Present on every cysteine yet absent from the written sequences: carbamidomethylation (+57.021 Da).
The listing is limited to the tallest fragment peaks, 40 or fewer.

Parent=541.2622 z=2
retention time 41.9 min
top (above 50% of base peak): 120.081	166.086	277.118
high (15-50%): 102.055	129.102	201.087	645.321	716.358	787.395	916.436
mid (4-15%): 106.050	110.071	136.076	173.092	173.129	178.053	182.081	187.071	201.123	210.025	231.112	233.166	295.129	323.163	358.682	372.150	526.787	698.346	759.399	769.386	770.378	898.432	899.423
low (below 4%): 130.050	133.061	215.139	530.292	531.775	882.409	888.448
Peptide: KSSINDAAEF - very strong
Formula: C46H72N12O18 | Theoretical neutral mass: 1080.5088 Da | Precursor error: +1.0 ppm | Explained intensity: 79% | Bond coverage: 5 of 9 | Protein: Unconventional myosin-Id (MYO1D, O94832) | Species: Homo sapiens | Observed mass: 1080.510 Da
Peak labels: 166.086 is y1, 295.129 is y2, 530.292 is b5, 645.321 is b6, 323.163 is b6^2, 716.358 is b7, 358.682 is b7^2, 787.395 is b8, 916.436 is b9, 277.118 is y2-H2O, 698.346 is b7-H2O, 769.386 is b8-H2O, 898.432 is b9-H2O, 759.399 is a8, 888.448 is a9, 173.092 is int. AE-CO, 173.129 is int. SI-CO, 187.071 is int. DA, 201.087 is int. AE, 201.123 is int. SI, 372.150 is int. NDAA, 102.055 is imm E, 120.081 is imm F

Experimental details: Sample organism: Homo sapiens. Sample conditions: material: prefrontal cortex, sarkosyl-insoluble filament extract; clinical group: FTLD-TDP type C; extract: sarkosyl-insoluble, chymotrypsin digest; fraction: 1. Enzymatic digestion was performed using chymotrypsin. Setup: Q Exactive Plus, HCD.